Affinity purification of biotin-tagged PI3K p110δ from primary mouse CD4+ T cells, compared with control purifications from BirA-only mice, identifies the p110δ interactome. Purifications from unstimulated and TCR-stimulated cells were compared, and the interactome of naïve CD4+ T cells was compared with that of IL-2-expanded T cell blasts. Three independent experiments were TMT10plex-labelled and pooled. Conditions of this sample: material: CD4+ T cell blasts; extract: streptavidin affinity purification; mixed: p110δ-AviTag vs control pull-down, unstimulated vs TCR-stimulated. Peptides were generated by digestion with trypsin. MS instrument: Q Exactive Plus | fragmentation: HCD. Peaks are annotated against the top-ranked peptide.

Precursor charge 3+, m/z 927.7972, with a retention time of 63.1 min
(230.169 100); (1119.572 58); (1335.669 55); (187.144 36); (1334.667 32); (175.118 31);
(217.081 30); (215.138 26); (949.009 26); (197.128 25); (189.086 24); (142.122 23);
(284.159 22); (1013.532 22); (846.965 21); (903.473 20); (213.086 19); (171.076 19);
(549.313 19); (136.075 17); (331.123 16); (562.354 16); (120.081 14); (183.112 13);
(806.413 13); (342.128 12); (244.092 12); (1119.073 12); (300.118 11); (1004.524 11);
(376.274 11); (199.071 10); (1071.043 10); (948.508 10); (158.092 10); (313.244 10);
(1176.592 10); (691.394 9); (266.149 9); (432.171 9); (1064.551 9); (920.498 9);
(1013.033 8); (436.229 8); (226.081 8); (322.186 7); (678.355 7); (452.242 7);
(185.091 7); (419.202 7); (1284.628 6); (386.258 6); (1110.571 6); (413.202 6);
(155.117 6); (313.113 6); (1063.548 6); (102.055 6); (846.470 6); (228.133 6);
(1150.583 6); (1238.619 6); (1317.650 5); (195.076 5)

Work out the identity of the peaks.
175.118 (y1), 322.186 (y2), 436.229 (y3), 549.313 (y4), 678.355 (y5), 806.413 (y6), 1063.548 (y9), 1150.583 (y10), 1334.667 (y12), 846.470 (y13++), 948.508 (y15++), 1013.033 (y16++), 1119.073 (y18++), 215.138 (b2), 158.092 (y1-NH3), 419.202 (y3-NH3), 1317.650 (y12-NH3), 1004.524 (y16-NH3++), 197.128 (b2-H2O), 284.159 (b3-H2O), 413.202 (b4-H2O), 187.144 (a2), 313.113 (internal SEN-H2O), 331.123 (internal SEN), 342.128 (internal PDE), 432.171 (internal TSEN), 562.354 (internal GFK(+229.16)), 691.394 (internal EGFK(+229.16)), 903.473 (internal PDEGFK(+229.16)), 102.055 (immonium E), 120.081 (immonium F), 230.169 (cleaved tag)

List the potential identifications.
#1 ITSENPDEGFK(+229.16)PSSGTVQELNFR (confidence 99%)